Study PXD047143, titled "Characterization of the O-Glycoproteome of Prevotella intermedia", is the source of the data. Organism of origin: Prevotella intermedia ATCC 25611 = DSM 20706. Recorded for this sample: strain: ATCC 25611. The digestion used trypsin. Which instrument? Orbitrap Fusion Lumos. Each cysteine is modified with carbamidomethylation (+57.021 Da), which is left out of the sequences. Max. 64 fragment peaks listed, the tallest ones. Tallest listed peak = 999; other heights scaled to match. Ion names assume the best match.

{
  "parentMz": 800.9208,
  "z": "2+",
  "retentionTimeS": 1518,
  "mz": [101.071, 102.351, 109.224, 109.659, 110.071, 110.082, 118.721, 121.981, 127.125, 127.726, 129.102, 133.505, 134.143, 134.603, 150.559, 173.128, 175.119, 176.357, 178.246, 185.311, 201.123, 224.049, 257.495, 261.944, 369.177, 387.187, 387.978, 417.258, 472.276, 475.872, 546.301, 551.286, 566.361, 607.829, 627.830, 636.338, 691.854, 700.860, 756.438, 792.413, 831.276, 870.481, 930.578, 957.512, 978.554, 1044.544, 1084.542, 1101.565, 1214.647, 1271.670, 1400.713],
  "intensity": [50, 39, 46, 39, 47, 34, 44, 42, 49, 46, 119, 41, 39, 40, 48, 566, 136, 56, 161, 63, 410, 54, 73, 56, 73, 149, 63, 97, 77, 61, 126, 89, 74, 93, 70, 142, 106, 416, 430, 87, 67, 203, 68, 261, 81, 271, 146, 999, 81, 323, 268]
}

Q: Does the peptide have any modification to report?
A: Nope.

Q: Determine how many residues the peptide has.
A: 15 residues.

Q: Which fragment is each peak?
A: a2 at 173.128; y1 at 175.119; b2 at 201.123; b4-H2O at 369.177; b4 at 387.187; y3 at 417.258; y4 at 546.301; y10^2 at 551.286; y11^2 at 607.829; y12-NH3^2 at 627.830; y12^2 at 636.338; y13-H2O^2 at 691.854; y13^2 at 700.860; y6 at 756.438; parent-NH3^2 at 792.413; y7 at 870.481; y8 at 957.512; y9 at 1044.544; y10-NH3 at 1084.542; y10 at 1101.565; y11 at 1214.647; y12 at 1271.670; y13 at 1400.713

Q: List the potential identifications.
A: TVEGLGSSNPIENKR
Certainty: 99%

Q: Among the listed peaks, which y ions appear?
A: y1, y3, y4, y6, y7, y8, y9, y10, y11, y12 and y13.

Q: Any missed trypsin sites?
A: n = 1; after K14.

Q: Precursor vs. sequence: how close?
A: The m/z should be 800.9181 in theory, so the error is +3.4 ppm.